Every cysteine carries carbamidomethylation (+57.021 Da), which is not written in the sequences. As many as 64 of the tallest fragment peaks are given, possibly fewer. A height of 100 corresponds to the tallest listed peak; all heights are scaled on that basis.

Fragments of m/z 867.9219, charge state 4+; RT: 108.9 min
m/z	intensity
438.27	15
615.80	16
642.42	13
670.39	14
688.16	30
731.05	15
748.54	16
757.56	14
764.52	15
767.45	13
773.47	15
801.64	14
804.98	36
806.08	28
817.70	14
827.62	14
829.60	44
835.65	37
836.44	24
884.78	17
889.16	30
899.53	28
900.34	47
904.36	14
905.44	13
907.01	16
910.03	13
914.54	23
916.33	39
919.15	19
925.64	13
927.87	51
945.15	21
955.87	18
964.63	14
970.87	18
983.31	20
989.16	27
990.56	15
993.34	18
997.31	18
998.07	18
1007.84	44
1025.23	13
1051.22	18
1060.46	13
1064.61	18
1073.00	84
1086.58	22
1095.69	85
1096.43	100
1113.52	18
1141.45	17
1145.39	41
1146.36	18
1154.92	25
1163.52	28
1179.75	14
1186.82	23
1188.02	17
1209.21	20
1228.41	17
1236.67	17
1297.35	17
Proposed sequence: no confident match
Neutral mass: 3467.658 Da

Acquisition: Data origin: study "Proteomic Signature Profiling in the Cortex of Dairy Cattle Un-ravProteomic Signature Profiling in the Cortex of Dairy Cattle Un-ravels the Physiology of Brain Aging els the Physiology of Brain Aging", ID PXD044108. The sample analysed here came from Bos taurus. Recorded for this sample: material: brain cortex; health: healthy; treatment: adult (7-12 years). Cleavage enzyme: trypsin. Measured on LTQ Orbitrap (CID). Fragment masses are of low resolution, good to about 0.5 m/z.